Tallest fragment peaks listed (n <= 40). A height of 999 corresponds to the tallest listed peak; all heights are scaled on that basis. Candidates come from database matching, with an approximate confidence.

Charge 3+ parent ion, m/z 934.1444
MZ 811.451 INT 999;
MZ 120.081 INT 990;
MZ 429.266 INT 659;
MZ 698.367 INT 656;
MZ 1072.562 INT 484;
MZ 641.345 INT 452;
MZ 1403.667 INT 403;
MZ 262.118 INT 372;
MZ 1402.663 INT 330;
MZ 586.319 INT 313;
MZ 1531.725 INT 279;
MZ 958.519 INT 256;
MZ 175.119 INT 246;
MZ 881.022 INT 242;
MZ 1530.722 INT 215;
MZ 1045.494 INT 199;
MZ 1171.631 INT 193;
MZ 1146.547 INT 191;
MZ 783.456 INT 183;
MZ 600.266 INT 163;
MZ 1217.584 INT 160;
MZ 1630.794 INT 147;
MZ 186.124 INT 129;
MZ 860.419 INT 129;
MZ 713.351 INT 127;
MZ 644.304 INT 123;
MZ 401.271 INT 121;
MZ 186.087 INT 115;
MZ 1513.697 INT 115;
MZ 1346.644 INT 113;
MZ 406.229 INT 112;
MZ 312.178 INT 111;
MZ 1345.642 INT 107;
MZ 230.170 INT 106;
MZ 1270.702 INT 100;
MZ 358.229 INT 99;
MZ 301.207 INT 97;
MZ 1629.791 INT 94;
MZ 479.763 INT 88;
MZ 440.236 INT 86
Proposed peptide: [TMT6plex]-AGAPN[Deamidated]GLFNVVQGGAATGQFLC[Carbamidomethyl]QHR (confidence 0.98)
Elemental formula: C119[13C]4H191N36[15N]O36S
Error: +1.3 ppm
Explained intensity: 91%
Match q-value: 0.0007
Source protein: 4-trimethylaminobutyraldehyde dehydrogenase (Aldh9a1, Q9JLJ3)
Location: 199-223
Species: Rattus norvegicus
Neutral mass: 2799.411 Da
Order not fixed by the main ion series: P4-N5, G14-A15, G18-Q19
Fragment assignments: 175.119 is y1 | 312.178 is y2 | 440.236 is y3 | 600.266 is y4 | 713.351 is y5 | 860.419 is y6 | 1045.494 is y8 | 1146.547 is y9 | 1217.584 is y10 | 1345.642 is y12 | 1402.663 is y13 | 1530.722 is y14 | 1629.791 is y15 | 301.207 is b1 | 358.229 is b2 | 429.266 is b3 | 641.345 is b5 | 698.367 is b6 | 811.451 is b7 | 958.519 is b8 | 1072.562 is b9 | 1171.631 is b10 | 1270.702 is b11 | 1513.697 is y14-NH3 | 401.271 is a3 | 783.456 is a7 | 186.087 is int(QG) | 262.118 is int(FN) | 644.304 is int(PN[Deamidated]GLFN) | 120.081 is imm(F) | 230.170 is intact tag | 1346.644 is y12 iso1 | 1403.667 is y13 iso1 | 1531.725 is y14 iso1 | 1630.794 is y15 iso1

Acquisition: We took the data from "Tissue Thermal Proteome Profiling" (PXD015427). In terms of species, the sample is from Rattus norvegicus. Protease: trypsin. The instrument in this experiment was Q Exactive; ions were fragmented by HCD.